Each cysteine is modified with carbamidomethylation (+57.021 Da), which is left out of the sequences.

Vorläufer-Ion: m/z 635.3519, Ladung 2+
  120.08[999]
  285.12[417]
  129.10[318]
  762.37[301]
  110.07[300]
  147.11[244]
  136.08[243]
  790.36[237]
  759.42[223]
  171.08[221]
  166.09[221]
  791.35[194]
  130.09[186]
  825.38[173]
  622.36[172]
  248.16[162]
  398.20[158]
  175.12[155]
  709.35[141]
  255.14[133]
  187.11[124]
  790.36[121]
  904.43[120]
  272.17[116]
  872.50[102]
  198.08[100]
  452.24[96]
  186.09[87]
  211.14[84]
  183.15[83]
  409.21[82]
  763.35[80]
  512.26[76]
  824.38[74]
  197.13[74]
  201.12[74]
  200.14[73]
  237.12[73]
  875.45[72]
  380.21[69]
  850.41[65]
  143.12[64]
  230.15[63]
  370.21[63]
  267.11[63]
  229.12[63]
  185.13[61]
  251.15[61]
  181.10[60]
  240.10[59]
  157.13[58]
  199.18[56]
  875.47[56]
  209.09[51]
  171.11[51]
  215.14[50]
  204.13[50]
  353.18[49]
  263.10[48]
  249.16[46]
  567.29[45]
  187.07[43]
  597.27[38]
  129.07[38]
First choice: [+27.9949]-AANILHGLGFTK
Est. probability: 85%
Modifications: formylation on the N-terminus | Formula: C58H92N16O16 | Calculated mass: 1268.6877 Da | Explained intensity: 49% | Bonds covered: 8 of 11 | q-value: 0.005 | Observed mass: 1268.689 Da
Fragment assignments:
120.08,imm. F
285.12,b_3
129.10,y_1-H2O
110.07,imm. H
147.11,y_1
759.42,y_7
171.08,b_2
130.09,y_1-NH3
622.36,y_6
248.16,y_2
398.20,b_4
872.50,y_8
186.09,int AN
380.21,y_7^2
143.12,int GL-CO
230.15,y_2-H2O
370.21,a_4
267.11,b_3-H2O
251.15,int LH
875.47,b_9
171.11,int GL

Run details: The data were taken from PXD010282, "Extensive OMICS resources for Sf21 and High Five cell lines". The study's record names Spodoptera frugiperda and Trichoplusia ni. Experimental condition: strain: Sf21; material: cells; extract: tryptic peptides, high pH reversed-phase prefractionated; method: MaxQuant Andromeda peak list, HCD FTMS. Proteins were subjected to digestion with trypsin. Peaks come from MaxQuant's processed lists, in which most multiply charged fragments are given as 1+.